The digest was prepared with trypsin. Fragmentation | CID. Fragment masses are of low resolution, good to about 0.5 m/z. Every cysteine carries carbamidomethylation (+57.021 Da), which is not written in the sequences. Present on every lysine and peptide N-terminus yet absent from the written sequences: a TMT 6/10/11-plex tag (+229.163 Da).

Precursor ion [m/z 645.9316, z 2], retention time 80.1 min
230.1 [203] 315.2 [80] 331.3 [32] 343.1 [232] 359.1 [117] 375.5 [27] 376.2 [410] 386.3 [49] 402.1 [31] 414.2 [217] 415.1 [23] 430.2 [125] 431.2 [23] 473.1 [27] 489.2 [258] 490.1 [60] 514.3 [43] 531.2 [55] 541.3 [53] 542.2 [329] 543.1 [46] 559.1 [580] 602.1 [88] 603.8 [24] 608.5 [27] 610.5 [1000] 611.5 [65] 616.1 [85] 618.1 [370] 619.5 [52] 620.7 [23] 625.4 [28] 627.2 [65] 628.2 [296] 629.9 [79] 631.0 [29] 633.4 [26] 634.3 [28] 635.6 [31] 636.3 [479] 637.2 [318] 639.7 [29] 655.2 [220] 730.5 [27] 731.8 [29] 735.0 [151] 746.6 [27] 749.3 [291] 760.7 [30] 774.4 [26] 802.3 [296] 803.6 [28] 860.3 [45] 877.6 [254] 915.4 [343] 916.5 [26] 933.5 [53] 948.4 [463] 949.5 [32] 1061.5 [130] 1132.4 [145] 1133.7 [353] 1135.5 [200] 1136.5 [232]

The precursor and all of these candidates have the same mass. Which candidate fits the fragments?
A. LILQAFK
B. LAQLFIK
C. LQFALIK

LAQLFIK, option B.

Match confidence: 99%
Marked peaks: 636.3 -> y3, 948.4 -> y6, 376.2 -> y1, 915.4 -> b6, 542.2 -> b3, 802.3 -> b5, 749.3 -> y4, 489.2 -> y2, 877.6 -> y5, 343.1 -> b1, 655.2 -> b4, 414.2 -> b2, 359.1 -> y1-NH3, 315.2 -> a1, 490.1 -> y2 iso1, 386.3 -> a2, 543.1 -> b3 iso1, 514.3 -> a3, 949.5 -> y6 iso1, 916.5 -> b6 iso1, 774.4 -> a5, 415.1 -> b2 iso1